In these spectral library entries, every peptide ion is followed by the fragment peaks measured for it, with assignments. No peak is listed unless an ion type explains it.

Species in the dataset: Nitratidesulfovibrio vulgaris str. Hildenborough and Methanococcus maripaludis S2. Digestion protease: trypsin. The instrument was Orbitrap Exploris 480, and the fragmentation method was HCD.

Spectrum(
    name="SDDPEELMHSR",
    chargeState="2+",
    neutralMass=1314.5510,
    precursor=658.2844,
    mz=[110.071,175.119,199.108,203.067,227.103,262.153,318.094,356.149,399.211,490.736,499.741,530.251,557.254,643.337,772.379,901.424,998.475,1113.512],
    intensity=[82,156,74,168,143,153,150,100,235,83,999,334,223,309,364,273,437,109],
    label=["immonium H","y1","PE-28 internal","b2","PE internal","y2","b3","PEE internal","y3","y8-18(2+)","y8(2+)","y4","y9(2+)","y5","y6","y7","y8","y9"]
)
Posterior probability: 99%

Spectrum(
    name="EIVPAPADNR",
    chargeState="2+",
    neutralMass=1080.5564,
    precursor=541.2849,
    mz=[141.103,169.098,175.120,197.129,215.140,225.124,243.135,286.644,289.163,324.193,342.206,370.689,420.225,555.252,572.281,643.318,723.345,740.372,839.441],
    intensity=[82,94,59,50,297,41,346,146,123,22,30,180,48,20,343,83,32,999,83],
    label=["PA-28 internal","PA internal","y1","VP internal","a2","b2-18","b2","y5(2+)","y2","b3-18","b3","y7(2+)","y8(2+)","y5-17","y5","y6","y7-17","y7","y8"]
)
Posterior probability: 90%

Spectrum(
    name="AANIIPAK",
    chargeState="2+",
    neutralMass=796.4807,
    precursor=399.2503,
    mz=[115.087,129.103,130.087,143.082,147.113,169.098,186.088,200.140,218.151,228.135,257.126,297.196,299.172,315.204,341.220,342.215,370.210,428.289,438.272,541.373,638.391,655.417,709.430,726.455],
    intensity=[442,155,68,265,156,57,212,150,71,120,132,33,80,999,53,55,38,322,40,102,61,247,35,59],
    label=["a2","y1-18","y1-17","b2","y1","PA internal","AN internal","y2-18","y2","NI internal","b3","y3-18","ANI internal","y3","NII internal","a4","b4","y4","NIIP internal","y5","y6-17","y6","y7-17","y7"]
)
Posterior probability: 99%